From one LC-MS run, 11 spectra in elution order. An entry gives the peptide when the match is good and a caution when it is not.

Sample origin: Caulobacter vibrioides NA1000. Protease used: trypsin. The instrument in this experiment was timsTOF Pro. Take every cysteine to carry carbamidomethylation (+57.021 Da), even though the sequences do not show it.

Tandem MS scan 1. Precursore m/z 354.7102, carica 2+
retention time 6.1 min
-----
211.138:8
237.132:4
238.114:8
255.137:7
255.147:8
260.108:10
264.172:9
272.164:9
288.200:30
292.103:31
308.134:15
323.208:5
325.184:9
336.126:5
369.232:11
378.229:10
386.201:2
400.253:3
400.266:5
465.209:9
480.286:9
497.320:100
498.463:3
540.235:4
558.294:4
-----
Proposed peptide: GGPPKPR, highly likely, 85%
Formula: C31H53N11O8; Theoretical neutral mass: 707.4079 Da; Bonds covered: 2 of 6; From protein: Cell division protein FtsQ (ftsQ, B8H082); Location: 7-13
Assignments:
mz,ion
255.15,y2-NH3
323.21,PPK internal
400.27,y3
480.29,y4-NH3
497.32,y4

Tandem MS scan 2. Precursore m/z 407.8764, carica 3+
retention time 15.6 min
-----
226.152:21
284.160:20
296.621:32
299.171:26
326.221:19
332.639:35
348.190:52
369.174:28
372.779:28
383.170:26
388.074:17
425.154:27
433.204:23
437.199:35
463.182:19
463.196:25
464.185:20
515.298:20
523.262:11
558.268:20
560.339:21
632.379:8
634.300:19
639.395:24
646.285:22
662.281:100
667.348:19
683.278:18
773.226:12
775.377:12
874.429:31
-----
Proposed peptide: HMGHAGAIVSGGK, highly likely, 90%
Formula: C51H84N18O15S; Theoretical neutral mass: 1220.6084 Da; Bonds covered: 4 of 12; From protein: Succinate--CoA ligase [ADP-forming] subunit alpha (sucD, A0A0H3C3C4); Location: 248-260
Assignments:
mz,ion
348.19,y4
463.18,b4
560.34,y6
662.28,b7
775.38,b8
874.43,b9

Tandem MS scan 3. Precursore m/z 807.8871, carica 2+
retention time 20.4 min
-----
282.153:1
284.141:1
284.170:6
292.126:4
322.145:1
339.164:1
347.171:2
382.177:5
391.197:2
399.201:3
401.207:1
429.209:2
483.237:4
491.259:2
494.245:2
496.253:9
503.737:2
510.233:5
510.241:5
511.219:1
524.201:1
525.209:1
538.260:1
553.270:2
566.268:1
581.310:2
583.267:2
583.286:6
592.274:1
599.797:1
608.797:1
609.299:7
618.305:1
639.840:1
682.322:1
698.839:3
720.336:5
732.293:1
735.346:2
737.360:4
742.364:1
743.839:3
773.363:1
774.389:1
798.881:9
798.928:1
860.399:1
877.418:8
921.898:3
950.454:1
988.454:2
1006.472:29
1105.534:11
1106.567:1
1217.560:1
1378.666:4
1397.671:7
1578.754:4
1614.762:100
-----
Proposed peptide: AFYQVGAASHSPDHK, almost certain, 99%
Formula: C72H103N21O22; Theoretical neutral mass: 1613.7587 Da; Bonds covered: 10 of 14; From protein: Protease II PtrB (ptrB, A0A0H3C724); Location: 169-183
Assignments:
mz,ion
284.17,y2
292.13,YQ internal
382.18,b3
391.20,YQV internal
399.20,y3
496.25,y4
503.74,y10++
510.23,b4
553.27,y11++
566.27,y5-NH3
581.31,a5
583.29,y5
592.27,b5-NH3
599.80,b12-H2O++
608.80,b12++
609.30,b5
698.84,y13++
720.34,y6
737.36,b7
798.88,precursor-H2O++
860.40,y8-H2O
877.42,b9-H2O
988.45,y10-H2O
1006.47,y10
1105.53,y11
1378.67,y13-H2O
1614.76,precursor

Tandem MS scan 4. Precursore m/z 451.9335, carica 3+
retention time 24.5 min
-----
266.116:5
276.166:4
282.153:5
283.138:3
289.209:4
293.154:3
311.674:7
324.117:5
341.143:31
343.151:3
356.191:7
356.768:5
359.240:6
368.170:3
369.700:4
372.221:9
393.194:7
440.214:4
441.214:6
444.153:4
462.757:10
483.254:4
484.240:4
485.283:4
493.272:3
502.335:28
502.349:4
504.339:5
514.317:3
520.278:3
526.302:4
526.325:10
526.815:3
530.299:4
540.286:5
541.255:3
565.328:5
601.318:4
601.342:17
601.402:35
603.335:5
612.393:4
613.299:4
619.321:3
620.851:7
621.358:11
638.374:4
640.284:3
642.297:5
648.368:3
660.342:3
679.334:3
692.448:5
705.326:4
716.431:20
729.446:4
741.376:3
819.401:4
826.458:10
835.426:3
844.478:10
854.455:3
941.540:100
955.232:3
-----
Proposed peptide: INGKPQDVIITR, almost certain, 99%
Formula: C59H104N18O18; Theoretical neutral mass: 1352.7776 Da; Bonds covered: 7 of 11; From protein: Uncharacterized protein (CCNA_00636, A0A0H3C692); Location: 35-46
Assignments:
mz,ion
276.17,y2
341.14,PQD internal
372.22,y3-NH3
440.21,PQDV internal
462.76,y8-NH3++
493.27,b5-NH3
502.34,y4
526.82,y9-NH3++
601.40,y5
620.85,y11++
716.43,y6
835.43,b8-NH3
844.48,y7
941.54,y8

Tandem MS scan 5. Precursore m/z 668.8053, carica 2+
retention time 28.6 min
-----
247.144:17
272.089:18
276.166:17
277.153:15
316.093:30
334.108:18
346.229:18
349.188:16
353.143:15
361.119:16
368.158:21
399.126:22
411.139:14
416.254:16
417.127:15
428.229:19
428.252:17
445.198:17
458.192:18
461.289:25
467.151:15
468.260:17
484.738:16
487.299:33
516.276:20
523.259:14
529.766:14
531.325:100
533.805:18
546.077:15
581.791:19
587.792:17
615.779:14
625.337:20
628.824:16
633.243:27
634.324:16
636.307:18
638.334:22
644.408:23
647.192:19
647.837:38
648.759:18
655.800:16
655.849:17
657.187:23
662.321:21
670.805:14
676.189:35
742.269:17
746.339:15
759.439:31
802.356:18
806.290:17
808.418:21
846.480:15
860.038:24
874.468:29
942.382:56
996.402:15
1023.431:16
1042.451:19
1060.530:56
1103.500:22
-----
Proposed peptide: EM(ox)GEDDIAAITR, almost certain, 99%
Formula: C53H89N15O23S; Theoretical neutral mass: 1335.5976 Da; Bonds covered: 7 of 11; From protein: site-specific DNA-methyltransferase (adenine-specific) (CCNA_00656, A0A0H3C6A9); Location: 431-442
Assignments:
mz,ion
276.17,y2
316.09,b3-H2O
334.11,b3
417.13,GEDD internal
531.33,y5
644.41,y6
759.44,y7
806.29,b7
874.47,y8
1060.53,y10

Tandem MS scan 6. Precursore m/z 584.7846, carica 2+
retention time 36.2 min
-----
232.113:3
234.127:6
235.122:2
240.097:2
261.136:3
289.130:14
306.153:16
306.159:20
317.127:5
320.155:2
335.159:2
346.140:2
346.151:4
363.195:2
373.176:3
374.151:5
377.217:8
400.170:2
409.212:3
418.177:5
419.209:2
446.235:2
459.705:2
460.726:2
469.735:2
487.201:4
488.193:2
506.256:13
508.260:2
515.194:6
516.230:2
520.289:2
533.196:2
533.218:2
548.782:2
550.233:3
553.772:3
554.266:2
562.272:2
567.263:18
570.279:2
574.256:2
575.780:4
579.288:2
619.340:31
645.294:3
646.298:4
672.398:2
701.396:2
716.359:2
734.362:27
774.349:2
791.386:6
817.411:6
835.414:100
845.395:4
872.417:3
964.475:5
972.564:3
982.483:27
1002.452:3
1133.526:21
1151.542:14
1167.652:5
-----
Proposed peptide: WFTDLETTR, almost certain, 99%
Formula: C53H77N13O17; Theoretical neutral mass: 1167.5560 Da; Bonds covered: 6 of 8; From protein: Acyl-CoA dehydrogenase, short-chain specific (CCNA_02129, A0A0H3C889); Location: 286-294
Assignments:
mz,ion
306.16,a2
377.22,y3
506.26,y4
550.23,b4
575.78,precursor-H2O++
619.34,y5
716.36,y6-H2O
734.36,y6
774.35,b6-H2O
817.41,y7-H2O
835.41,y7
964.48,y8-H2O
982.48,y8

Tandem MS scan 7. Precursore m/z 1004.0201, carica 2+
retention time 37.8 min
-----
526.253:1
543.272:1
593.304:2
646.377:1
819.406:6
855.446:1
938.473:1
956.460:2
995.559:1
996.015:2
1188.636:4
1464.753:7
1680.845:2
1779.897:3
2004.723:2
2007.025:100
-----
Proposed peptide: NLVSEPANILHPEEFAAR, highly likely, 90%
Formula: C89H139N25O28; Theoretical neutral mass: 2006.0221 Da; Bonds covered: 6 of 17; From protein: Probable cytosol aminopeptidase (pepA, Q9A7M9); Location: 180-197
Assignments:
mz,ion
526.25,b5-NH3
543.27,b5
593.30,y5
819.41,y7
938.47,y17-NH3++
956.46,y8
1188.64,b11
1464.75,y13
1680.85,y15
1779.90,y16
2007.03,precursor

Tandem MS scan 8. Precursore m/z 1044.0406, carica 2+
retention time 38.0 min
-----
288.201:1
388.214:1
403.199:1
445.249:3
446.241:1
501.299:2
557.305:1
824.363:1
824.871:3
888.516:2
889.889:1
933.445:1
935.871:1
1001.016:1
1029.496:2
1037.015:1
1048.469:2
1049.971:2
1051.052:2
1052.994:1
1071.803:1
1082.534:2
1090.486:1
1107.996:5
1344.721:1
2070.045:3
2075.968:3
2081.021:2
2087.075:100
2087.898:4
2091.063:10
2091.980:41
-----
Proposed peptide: TKADILFVGNVGEEGPGDLR, about even, 60%
Assignments:
mz,ion
288.20,y2
557.31,y5
888.52,b8
1344.72,b13
2087.08,precursor

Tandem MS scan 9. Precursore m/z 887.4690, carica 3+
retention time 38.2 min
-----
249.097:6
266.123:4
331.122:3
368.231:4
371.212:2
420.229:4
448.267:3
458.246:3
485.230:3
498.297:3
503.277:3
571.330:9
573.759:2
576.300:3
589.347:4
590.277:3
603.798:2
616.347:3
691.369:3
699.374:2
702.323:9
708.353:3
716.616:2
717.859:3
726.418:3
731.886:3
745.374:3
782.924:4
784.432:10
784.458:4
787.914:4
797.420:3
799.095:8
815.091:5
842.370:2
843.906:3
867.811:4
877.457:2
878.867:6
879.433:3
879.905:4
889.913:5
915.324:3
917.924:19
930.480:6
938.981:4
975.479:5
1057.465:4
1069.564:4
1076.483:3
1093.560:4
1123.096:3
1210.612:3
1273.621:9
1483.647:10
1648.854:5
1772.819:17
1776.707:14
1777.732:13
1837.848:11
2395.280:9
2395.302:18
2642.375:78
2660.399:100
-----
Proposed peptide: QHPILHIDNTATHLGLDPAPVMAAK, highly likely, 90%
Formula: C118H190N34O34S; Theoretical neutral mass: 2659.3904 Da; Bonds covered: 8 of 24; From protein: Glycosyltransferase hfsG (hfsG, A0A0H3C998); Location: 211-235
Assignments:
mz,ion
249.10,b2-NH3
266.12,b2
420.23,y4
458.25,b4-H2O
571.33,b5-H2O
576.30,b10-H2O++
589.35,b5
616.35,y6
726.42,b6
784.43,y8
787.91,b14-NH3++
799.10,y23+++
930.48,b17-NH3++
938.98,b17++
1069.56,y11
1648.85,b15
2395.28,y23
2660.40,precursor

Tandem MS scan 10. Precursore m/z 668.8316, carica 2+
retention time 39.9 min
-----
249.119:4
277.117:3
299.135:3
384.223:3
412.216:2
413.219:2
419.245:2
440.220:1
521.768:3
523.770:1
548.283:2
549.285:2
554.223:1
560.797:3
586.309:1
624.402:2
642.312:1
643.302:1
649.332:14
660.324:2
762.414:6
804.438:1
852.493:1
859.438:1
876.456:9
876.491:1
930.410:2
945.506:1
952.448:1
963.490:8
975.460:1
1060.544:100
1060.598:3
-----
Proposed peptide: FEPSNLTEMLR, almost certain, 99%
Formula: C58H93N15O19S; Theoretical neutral mass: 1335.6493 Da; Bonds covered: 7 of 10; From protein: histidine kinase (ntrY, A0A0H3C8W0); Location: 579-589
Assignments:
mz,ion
249.12,a2
277.12,b2
299.14,PSN internal
412.22,PSNL internal
419.25,y3
521.77,y9-H2O++
548.28,y4
642.31,PSNLTE internal
649.33,y5
660.32,precursor-NH3++
762.41,y6
859.44,y7-NH3
876.46,y7
963.49,y8
1060.54,y9

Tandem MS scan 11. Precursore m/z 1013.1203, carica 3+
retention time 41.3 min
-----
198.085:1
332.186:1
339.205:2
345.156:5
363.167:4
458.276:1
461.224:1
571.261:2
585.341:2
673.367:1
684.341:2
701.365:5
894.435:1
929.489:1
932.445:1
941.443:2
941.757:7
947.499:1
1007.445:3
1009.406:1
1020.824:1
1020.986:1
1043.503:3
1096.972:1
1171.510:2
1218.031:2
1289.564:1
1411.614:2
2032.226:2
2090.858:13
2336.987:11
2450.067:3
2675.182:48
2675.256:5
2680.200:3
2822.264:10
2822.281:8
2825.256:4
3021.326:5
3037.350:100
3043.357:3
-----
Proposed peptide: NTFPQIFVGEQHIGGCDDMMALEDQGK, about even, 60%
Assignments:
mz,ion
198.09,b2-H2O
339.21,PQI internal
345.16,b3-H2O
363.17,b3
571.26,b5-NH3
585.34,PQIFV internal
673.37,a6
684.34,b6-NH3
701.37,b6
929.49,b8-H2O
947.50,b8
1007.45,precursor-NH3+++
1289.56,y23++
1411.61,y25++
2090.86,y19
2336.99,y21
2450.07,y22
2675.18,y24
2822.26,y25
3037.35,precursor